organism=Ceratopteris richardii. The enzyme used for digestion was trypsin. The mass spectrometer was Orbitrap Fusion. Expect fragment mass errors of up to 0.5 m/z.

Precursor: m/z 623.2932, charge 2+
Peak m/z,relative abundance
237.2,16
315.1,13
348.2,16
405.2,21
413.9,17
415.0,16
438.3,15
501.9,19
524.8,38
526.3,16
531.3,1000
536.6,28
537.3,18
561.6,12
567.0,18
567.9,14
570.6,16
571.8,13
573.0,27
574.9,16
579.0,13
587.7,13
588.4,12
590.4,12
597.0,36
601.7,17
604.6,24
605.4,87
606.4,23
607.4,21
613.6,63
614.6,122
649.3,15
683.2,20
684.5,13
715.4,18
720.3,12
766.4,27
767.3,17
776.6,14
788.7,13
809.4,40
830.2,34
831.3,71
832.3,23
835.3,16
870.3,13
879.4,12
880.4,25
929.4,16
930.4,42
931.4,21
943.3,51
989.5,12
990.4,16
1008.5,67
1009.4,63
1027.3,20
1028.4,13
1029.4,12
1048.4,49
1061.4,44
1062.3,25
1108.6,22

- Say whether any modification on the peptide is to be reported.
  Negative.

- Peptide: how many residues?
  Residue count: 12.

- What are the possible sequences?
  LAPEDAGMDQAK
Match confidence: 99%

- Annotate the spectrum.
  531.3 is y10^2+, 614.6 is p-H2O^2+, 1061.4 is y10, 1062.3 is y10 13C

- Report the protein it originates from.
  2,4-dienoyl-CoA reductase [(3E)-enoyl-CoA-producing] (KP509_22G041700, A0A8T2S7K7), residues 226 to 237.